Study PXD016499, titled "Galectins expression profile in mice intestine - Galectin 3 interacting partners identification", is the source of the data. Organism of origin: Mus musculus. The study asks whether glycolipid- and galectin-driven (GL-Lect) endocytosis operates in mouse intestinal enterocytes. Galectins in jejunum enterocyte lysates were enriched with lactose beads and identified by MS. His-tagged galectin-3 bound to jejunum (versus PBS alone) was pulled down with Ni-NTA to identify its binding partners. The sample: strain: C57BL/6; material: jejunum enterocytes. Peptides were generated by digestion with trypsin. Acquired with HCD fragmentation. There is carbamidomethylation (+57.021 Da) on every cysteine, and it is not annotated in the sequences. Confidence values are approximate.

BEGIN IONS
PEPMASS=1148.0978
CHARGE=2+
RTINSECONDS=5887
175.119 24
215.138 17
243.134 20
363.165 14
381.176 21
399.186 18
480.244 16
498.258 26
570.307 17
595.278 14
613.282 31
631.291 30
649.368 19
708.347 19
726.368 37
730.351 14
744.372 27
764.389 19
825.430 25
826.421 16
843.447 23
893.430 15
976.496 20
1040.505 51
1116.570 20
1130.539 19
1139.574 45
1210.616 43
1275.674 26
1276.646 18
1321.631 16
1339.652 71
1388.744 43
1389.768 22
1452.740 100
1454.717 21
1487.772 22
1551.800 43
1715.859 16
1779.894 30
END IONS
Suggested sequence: ELSSVDLVIEAVFEDM[Oxidation]NLKK (confidence 99%)
Chemical formula: C101H167N23O35S | Theoretical neutral mass: 2294.1716 Da | Explained intensity: 69% | Protein's organism: Mus musculus | Neutral mass: 2294.181 Da
Identified fragments: 215.138: a2 | 243.134: b2 | 399.186: b4-H2O | 498.258: b5-H2O | 613.282: b6-H2O | 631.291: b6 | 649.368: y5 | 726.368: b7-H2O | 744.372: b7 | 764.389: y6 | 825.430: b8-H2O | 843.447: b8 | 893.430: y7 | 1040.505: y8 | 1139.574: y9 | 1210.616: y10 | 1321.631: y11-H2O | 1339.652: y11 | 1388.744: y12-CH4SO | 1452.740: y12 | 1551.800: y13 | 1779.894: y15